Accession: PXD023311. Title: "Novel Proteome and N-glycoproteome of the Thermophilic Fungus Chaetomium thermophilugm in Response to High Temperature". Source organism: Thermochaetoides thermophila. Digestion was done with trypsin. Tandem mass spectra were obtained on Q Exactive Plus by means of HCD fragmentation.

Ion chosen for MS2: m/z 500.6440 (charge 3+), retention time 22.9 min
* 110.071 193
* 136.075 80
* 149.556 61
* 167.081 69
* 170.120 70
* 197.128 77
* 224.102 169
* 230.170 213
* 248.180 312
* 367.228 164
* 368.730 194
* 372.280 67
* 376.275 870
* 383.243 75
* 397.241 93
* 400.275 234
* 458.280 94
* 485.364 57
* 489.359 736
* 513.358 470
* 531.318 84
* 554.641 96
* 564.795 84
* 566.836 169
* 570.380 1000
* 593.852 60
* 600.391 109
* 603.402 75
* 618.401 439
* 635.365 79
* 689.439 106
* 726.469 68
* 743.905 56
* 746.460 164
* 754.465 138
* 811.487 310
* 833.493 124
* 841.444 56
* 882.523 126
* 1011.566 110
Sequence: [+229.1629]-GLLGPSGAELK[+229.1629]
Conf.: 99%
Could also be: none in contention
PTMs: a TMT 6/10/11-plex tag on the N-terminus and a TMT 6/10/11-plex tag on K11; Chemical formula: C62[13C]8H120N14[15N]2O19; Monoisotopic mass: 1498.9125 Da; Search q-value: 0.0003; Protein match: AB hydrolase-1 domain-containing protein (CTHT_0007740, G0RYS6); Residues whose order the peaks leave open: G1-L2
Fragment ions:
230.170 → intact tag
372.280 → a2
376.275 → y1
400.275 → b2
485.364 → a3
489.359 → y2
513.358 → b3
570.380 → b4
600.391 → y3-H2O
618.401 → y3
689.439 → y4
726.469 → a6
746.460 → y5
754.465 → b6
811.487 → b7
833.493 → y6
882.523 → b8
1011.566 → b9